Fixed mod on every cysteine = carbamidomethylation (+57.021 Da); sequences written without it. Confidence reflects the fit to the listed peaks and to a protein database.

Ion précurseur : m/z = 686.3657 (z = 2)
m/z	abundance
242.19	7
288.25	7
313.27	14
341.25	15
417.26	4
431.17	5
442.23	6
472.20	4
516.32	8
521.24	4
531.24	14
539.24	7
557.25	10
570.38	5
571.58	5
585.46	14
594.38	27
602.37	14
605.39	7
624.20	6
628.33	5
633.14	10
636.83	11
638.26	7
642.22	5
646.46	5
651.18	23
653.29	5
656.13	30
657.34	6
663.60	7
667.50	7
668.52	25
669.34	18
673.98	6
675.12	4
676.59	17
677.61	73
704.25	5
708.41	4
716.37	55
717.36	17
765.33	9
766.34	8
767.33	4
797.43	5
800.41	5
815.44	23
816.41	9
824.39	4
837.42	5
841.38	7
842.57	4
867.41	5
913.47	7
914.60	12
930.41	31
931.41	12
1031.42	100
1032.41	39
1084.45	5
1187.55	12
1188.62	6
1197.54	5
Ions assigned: {"288.25": "y2", "417.26": "y3", "531.24": "y4", "602.37": "y5", "716.37": "y6", "815.44": "y7", "930.41": "y8", "1031.42": "y9", "516.32": "y9(2+)", "1187.55": "y11", "594.38": "y11(2+)", "242.19": "b3", "341.25": "b4", "442.23": "b5", "557.25": "b6", "656.13": "b7", "841.38": "b9", "1084.45": "b11", "1197.54": "b12", "797.43": "y7-H2O", "913.47": "y8-NH3", "585.46": "y11-H2O(2+)", "539.24": "b6-H2O", "638.26": "b7-H2O", "824.39": "b9-NH3", "313.27": "a4", "628.33": "a7", "677.61": "parent-H2O(2+)", "717.36": "y6 isotope", "816.41": "y7 isotope", "842.57": "b9 isotope", "931.41": "y8 isotope", "1032.41": "y9 isotope", "1188.62": "y11 isotope"}
Potential peptides:
  ALGVTDVNANELR [0.99]
Mods: none; Formula: C57H98N18O21; Monoisotopic mass: 1370.7154 Da; Bond coverage: 11 of 12; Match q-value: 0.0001; Residues whose order the peaks leave open: A1-L2

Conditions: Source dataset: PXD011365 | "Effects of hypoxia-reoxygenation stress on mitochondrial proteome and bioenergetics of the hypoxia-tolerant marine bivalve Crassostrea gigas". The analysed material came from Magallana gigas. Sample conditions: material: gill mitochondria; extract: phosphoprotein-enriched mitochondrial proteins. Enzyme used for proteolysis: trypsin. Fragment tolerance: 0.5 m/z.